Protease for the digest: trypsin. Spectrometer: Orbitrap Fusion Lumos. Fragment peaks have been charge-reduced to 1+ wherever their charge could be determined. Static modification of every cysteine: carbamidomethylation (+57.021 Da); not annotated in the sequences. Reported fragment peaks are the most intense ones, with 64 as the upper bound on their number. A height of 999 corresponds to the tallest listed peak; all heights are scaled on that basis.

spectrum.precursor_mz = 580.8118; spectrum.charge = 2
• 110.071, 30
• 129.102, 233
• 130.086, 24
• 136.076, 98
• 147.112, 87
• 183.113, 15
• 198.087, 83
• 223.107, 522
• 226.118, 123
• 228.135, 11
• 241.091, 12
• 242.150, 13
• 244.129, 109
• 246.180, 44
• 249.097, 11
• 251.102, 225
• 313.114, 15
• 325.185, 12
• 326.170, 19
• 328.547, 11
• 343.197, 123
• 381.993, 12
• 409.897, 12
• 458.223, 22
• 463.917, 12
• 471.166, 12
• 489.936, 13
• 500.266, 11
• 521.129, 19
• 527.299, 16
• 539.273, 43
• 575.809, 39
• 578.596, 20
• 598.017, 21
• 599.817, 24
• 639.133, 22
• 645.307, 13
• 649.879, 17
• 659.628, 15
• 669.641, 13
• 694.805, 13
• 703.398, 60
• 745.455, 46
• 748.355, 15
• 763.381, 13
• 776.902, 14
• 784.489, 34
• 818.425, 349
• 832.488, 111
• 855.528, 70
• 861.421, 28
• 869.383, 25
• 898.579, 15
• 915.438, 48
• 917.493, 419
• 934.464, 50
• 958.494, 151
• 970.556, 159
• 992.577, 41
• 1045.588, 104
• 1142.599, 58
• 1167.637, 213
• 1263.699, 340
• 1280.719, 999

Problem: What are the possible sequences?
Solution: DKVDAAVSEVK (0.99)

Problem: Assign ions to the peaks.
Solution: 129.102 -> y1-H2O, 130.086 -> y1-NH3, 147.112 -> y1, 226.118 -> b2-H2O, 242.150 -> AAV internal, 244.129 -> b2, 246.180 -> y2, 325.185 -> b3-H2O, 326.170 -> b3-NH3, 343.197 -> b3, 458.223 -> b4, 703.398 -> y7, 818.425 -> y8, 915.438 -> b9, 917.493 -> y9, 1045.588 -> y10

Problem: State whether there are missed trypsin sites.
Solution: 1, located after K2.

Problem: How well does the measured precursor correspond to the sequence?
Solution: The deviation from the calculated m/z of 580.8115 is +0.5 ppm.